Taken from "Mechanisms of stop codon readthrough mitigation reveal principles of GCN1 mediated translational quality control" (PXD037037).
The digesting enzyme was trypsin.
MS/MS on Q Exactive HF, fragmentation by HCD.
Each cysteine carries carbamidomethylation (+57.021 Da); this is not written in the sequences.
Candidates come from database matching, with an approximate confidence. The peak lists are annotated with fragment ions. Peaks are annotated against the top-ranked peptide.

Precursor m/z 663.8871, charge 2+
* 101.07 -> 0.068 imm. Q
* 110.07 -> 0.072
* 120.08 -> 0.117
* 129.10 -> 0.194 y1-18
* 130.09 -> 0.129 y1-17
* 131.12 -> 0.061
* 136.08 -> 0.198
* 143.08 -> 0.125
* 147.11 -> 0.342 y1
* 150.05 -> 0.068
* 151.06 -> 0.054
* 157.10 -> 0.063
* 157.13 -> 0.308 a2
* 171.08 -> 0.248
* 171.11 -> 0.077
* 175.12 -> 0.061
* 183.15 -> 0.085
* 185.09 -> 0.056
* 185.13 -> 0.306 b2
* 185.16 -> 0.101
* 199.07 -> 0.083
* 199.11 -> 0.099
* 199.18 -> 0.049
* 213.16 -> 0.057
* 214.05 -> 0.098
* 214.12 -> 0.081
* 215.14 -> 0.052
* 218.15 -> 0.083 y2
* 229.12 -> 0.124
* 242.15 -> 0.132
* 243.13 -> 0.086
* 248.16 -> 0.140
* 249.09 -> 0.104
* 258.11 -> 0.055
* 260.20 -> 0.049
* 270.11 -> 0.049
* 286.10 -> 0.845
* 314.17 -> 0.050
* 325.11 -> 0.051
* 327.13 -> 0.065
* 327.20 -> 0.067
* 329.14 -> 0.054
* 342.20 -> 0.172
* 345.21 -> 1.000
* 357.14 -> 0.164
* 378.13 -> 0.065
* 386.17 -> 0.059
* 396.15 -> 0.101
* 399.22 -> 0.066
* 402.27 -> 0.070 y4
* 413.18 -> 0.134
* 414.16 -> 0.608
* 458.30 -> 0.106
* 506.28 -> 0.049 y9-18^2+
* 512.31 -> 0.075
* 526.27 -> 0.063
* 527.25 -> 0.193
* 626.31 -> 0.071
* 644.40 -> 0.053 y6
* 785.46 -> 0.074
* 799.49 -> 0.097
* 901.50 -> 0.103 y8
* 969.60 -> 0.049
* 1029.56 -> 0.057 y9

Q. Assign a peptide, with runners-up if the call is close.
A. ALLQEQLEALAK 99%

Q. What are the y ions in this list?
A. y1, y2, y4, y6, y8 and y9.

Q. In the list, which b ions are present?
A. b2.